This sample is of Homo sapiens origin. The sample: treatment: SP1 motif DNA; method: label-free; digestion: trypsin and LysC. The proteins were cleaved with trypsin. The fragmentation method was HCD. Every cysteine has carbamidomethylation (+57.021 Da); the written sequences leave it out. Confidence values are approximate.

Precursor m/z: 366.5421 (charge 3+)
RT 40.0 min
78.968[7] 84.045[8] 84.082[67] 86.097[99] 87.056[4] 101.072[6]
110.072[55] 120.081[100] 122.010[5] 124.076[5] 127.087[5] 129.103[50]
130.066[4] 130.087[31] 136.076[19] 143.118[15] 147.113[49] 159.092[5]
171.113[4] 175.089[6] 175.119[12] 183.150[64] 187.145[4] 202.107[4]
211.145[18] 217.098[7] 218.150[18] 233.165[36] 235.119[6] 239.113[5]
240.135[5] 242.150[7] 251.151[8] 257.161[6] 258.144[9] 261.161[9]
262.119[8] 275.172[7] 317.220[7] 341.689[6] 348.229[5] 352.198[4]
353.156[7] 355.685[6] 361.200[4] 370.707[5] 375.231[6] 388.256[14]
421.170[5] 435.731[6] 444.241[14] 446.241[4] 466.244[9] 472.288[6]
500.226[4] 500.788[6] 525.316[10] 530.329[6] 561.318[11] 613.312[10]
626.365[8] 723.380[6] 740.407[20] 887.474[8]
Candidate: PLFNTHLQK [99%]
Formula: C51H80N14O13
Error: +1.4 ppm
Bonds covered: 8 of 8
Source protein: RecQ-like DNA helicase BLM (BLM, P54132)
Protein positions: 490-498
Taxon: Homo sapiens
Precursor neutral mass: 1096.604 Da
Residues the ladder does not order: none
Assignments:
- immonium Q-NH3, 84.045
- immonium K-NH3, 84.082
- immonium L/I, 86.097
- immonium N, 87.056
- immonium Q, 101.072
- immonium H, 110.072
- immonium F, 120.081
- y1-H2O, 129.103
- y1-NH3, 130.087
- y1, 147.113
- a2, 183.150
- b2, 211.145
- internal-LF-CO, 233.165
- internal-TH, 239.113
- internal-LQ, 242.150
- internal-HL, 251.151
- y2-H2O, 257.161
- y2-NH3, 258.144
- internal-LF, 261.161
- internal-FN, 262.119
- y2, 275.172
- internal-THL, 352.198
- internal-NTH, 353.156
- b6^2, 355.685
- y6^2, 370.707
- y3, 388.256
- y7-NH3^2, 435.731
- y7^2, 444.241
- internal-NTHL, 466.244
- internal-FNTH, 500.226
- y8^2, 500.788
- y4, 525.316
- y5, 626.365
- y6-NH3, 723.380
- y6, 740.407
- y7, 887.474